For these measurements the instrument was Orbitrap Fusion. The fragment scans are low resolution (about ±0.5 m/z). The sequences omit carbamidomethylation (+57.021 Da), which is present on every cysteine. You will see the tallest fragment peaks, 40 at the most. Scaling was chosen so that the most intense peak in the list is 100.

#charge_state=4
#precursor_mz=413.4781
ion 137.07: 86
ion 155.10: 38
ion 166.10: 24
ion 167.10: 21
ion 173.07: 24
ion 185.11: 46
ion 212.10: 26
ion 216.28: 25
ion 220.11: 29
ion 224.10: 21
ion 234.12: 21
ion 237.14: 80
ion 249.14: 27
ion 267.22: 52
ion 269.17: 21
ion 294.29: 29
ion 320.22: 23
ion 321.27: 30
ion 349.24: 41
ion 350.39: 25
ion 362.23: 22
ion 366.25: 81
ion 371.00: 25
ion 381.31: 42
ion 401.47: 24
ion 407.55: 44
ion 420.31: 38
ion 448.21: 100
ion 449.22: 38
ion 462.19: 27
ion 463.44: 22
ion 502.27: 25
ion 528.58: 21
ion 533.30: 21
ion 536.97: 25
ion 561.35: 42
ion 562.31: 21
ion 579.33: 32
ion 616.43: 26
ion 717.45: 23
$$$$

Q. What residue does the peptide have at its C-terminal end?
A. Lysine (K).

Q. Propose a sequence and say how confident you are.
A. VHGPGIQSGTTNK(+8)PNK(+8) (99%)

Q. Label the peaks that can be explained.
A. {"b5": 448.21, "y1-H2O": 137.07, "y3": 366.25, "b2": 237.14, "b6": 561.35, "y3-NH3": 349.24, "b5+i": 449.22, "y1": 155.10, "b3": 294.29, "y5": 616.43, "y10-H2O^2": 536.97, "y4": 502.27, "y6": 717.45, "y2": 269.17, "a6": 533.30}

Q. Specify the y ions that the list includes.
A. y1, y2, y3, y4, y5 and y6.

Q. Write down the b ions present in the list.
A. b2, b3, b5 and b6.

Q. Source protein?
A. Filamin-A (FLNA, P21333), residues 1360 to 1375.

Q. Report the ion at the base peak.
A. Assignment for m/z 448.21: b5, i.e. the first 5 residues (VHGPG), charge 1+.